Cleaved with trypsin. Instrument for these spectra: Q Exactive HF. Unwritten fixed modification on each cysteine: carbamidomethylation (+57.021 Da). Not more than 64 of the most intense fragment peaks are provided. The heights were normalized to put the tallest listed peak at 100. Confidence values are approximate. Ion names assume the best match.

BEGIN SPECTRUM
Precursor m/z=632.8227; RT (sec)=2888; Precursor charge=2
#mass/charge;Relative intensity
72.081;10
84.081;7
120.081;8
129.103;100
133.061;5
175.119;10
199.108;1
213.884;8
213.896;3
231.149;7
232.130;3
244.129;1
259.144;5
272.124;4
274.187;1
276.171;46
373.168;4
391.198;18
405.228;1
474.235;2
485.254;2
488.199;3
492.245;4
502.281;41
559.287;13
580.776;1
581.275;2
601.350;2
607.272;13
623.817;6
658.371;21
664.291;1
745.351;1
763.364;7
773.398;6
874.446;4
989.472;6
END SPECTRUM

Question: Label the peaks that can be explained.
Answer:
175.119,y1 +R
274.187,y2 +V
405.228,y3 +M
502.281,y4 +P
601.350,y5 +V
658.371,y6 +G
773.398,y7 +D
874.446,y8 +T
989.472,y9 +D
559.287,y10++ +K
276.171,b2 +FK
391.198,b3 +D
492.245,b4 +T
607.272,b5 +D
664.291,b6 +G
763.364,b7 +V
485.254,y4-NH3
259.144,b2-NH3
474.235,b4-H2O
745.351,b7-H2O
623.817,precursor-H2O++
244.129,int(KD)
272.124,int(DGV)
72.081,imm V
84.081,imm K-NH3
120.081,imm F

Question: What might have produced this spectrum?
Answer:
1. FKDTDGVPMVR [very high, 99%]

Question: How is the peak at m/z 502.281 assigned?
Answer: The identity of the m/z 502.281 peak is y4: the last 4 residues (PMVR), charge 1+.